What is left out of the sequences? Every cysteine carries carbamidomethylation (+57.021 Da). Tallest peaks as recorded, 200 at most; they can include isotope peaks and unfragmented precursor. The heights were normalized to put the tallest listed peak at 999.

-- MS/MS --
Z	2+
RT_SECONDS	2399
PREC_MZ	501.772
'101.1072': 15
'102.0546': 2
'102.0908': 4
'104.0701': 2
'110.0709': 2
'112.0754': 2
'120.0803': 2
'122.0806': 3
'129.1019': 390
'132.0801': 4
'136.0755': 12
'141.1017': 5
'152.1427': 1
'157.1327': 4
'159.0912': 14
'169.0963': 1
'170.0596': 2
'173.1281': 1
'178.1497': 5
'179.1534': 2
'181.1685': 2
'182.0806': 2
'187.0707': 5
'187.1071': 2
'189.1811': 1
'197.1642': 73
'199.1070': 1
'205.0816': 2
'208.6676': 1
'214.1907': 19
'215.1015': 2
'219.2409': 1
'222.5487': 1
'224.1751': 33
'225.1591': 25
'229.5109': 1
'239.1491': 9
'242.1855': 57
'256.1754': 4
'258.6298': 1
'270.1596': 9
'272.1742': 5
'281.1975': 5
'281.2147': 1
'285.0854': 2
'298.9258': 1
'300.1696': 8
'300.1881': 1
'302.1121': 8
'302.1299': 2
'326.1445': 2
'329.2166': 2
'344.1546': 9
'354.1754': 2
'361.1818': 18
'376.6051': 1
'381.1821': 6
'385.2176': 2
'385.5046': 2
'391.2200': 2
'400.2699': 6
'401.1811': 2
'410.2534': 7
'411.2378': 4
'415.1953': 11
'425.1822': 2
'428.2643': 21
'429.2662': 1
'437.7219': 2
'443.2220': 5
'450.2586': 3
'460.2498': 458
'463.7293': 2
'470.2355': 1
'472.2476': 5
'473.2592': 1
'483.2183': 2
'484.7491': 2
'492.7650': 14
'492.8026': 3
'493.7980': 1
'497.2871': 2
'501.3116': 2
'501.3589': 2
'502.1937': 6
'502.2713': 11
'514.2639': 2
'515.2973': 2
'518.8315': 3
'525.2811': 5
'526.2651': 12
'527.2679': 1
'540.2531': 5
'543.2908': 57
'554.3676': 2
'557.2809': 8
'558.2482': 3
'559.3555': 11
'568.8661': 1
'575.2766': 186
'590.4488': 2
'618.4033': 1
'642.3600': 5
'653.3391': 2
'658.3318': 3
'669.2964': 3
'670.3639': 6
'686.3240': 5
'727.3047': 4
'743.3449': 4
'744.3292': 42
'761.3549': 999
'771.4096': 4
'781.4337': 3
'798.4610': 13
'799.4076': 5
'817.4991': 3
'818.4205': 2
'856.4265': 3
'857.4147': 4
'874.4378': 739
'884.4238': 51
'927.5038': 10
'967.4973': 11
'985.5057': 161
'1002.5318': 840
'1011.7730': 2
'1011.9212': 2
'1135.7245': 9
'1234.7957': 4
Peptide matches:
#1 KLWDVREG [99%]
PTMs: none; Chemical formula: C45H71N13O13; Calculated mass: 1001.5294 Da; Explained intensity: 80%; Backbone bonds with an ion: 7 of 7; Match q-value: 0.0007; Order not fixed by the main ion series: none
What each peak is: 205.0816 (y2) | 361.1818 (y3) | 460.2498 (y4) | 575.2766 (y5) | 761.3549 (y6) | 381.1821 (y6++) | 874.4378 (y7) | 437.7219 (y7++) | 242.1855 (b2) | 428.2643 (b3) | 543.2908 (b4) | 642.3600 (b5) | 798.4610 (b6) | 927.5038 (b7) | 187.0707 (y2-H2O) | 344.1546 (y3-NH3) | 443.2220 (y4-NH3) | 558.2482 (y5-NH3) | 743.3449 (y6-H2O) | 744.3292 (y6-NH3) | 856.4265 (y7-H2O) | 857.4147 (y7-NH3) | 224.1751 (b2-H2O) | 225.1591 (b2-NH3) | 410.2534 (b3-H2O) | 411.2378 (b3-NH3) | 525.2811 (b4-H2O) | 526.2651 (b4-NH3) | 781.4337 (b6-NH3) | 391.2200 (b6-NH3++) | 101.1072 (a1) | 214.1907 (a2) | 400.2699 (a3) | 515.2973 (a4) | 492.7650 (precursor-H2O++) | 1002.5318 (precursor) | 187.1071 (internal DV-CO) | 215.1015 (internal DV) | 256.1754 (internal VR) | 272.1742 (internal LW-CO) | 300.1696 (internal LW) | 302.1121 (internal WD) | 385.2176 (internal VRE) | 401.1811 (internal WDV) | 415.1953 (internal LWD) | 514.2639 (internal LWDV) | 557.2809 (internal WDVR) | 102.0546 (E immonium) | 159.0912 (W immonium) | 429.2662 (b3 13C) | 527.2679 (b4-NH3 13C)

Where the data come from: The study looks for mycobacterial peptides presented by HLA molecules on THP-1 macrophages infected with BCG, to find new tuberculosis vaccine antigens. HLA class I (W6/32) peptides were eluted from infected cells under several conditions (live or heat-killed BCG, with or without IFN-gamma plus anti-IL10, harvested at 1 or 7 days). Each sample was split into two HPLC fraction pools. Sample details: organism: Homo sapiens infected with Mycobacterium bovis BCG; strain: THP-1; material: macrophage-like cells (PMA-differentiated); treatment: infection with BCG-GFP; extract: HLA class I-bound peptides (W6/32 immunoprecipitation); fraction: pooled odd HPLC fractions. Digestion: none; peptides measured without protease treatment. Note that the instrument was Orbitrap Fusion Lumos.